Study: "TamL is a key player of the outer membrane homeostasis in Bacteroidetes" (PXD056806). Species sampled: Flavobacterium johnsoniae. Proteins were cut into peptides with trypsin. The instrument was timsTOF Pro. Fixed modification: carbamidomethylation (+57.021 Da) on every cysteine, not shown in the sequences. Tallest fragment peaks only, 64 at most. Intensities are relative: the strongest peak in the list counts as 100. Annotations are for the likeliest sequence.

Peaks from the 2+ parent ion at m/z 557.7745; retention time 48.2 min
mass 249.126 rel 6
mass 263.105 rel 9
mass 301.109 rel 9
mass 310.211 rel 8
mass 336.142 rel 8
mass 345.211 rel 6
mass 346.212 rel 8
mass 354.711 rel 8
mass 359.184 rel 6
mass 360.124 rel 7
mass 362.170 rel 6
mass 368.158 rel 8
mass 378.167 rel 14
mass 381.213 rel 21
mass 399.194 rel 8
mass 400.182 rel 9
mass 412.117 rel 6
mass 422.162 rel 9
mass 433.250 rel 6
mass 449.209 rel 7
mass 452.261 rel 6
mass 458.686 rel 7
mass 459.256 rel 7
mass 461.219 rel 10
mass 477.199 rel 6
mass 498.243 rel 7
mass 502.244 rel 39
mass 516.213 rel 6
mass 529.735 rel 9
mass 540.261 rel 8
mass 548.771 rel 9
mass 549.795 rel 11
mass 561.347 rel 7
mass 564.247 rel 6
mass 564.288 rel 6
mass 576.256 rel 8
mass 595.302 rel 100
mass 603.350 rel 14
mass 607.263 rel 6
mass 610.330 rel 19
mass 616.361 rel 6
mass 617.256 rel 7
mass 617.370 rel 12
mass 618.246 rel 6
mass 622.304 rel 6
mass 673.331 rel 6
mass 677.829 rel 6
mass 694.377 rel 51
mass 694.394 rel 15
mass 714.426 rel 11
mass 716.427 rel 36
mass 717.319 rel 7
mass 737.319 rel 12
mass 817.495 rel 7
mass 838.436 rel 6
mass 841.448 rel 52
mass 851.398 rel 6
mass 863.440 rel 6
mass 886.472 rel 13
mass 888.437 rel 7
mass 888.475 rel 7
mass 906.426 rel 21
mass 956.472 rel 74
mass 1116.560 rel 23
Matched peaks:
m/z 381.213: y3+
m/z 694.377: y6+
m/z 841.448: y7+
m/z 956.472: y8+
m/z 617.256: b6-H2O+
m/z 548.771: parent-H2O++
m/z 362.170: internal DFV
m/z 378.167: internal DVY
m/z 477.199: internal DFVD
Hits:
  GTDFVDVYAK, near certain
Molecular formula: C51H75N11O17 | Mass error: +0.2 ppm